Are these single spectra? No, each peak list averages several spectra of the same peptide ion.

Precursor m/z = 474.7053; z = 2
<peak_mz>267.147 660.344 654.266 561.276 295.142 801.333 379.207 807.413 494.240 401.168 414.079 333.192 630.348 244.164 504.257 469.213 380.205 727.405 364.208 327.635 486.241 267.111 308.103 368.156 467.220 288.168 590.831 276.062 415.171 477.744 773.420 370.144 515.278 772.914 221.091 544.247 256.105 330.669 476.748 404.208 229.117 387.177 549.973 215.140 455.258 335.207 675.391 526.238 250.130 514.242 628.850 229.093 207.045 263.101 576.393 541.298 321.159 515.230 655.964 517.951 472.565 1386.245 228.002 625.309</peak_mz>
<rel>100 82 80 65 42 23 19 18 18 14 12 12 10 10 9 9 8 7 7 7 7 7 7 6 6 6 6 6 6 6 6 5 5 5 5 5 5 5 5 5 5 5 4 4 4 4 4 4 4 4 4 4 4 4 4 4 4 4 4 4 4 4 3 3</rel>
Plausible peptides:
1. FFC[+57.0215]DFGR	0.99
Mods: carbamidomethylation on C3 | Chemical formula: C44H57N11O11S | Calculated monoisotopic mass: 947.3960 Da | Cleavages seen: 4 of 6 | Stretches of unproven order: F5-R7
Ions assigned: 267.147 (a2); 654.266 (y5); 295.142 (b2); 801.333 (y6); 379.207 (y3); 494.240 (y4); 401.168 (y6 2+); 380.205 (y3 13C); 327.635 (y5 2+)

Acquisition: Taxonomy: Zea mays. Tandem mass spectra were obtained by CID.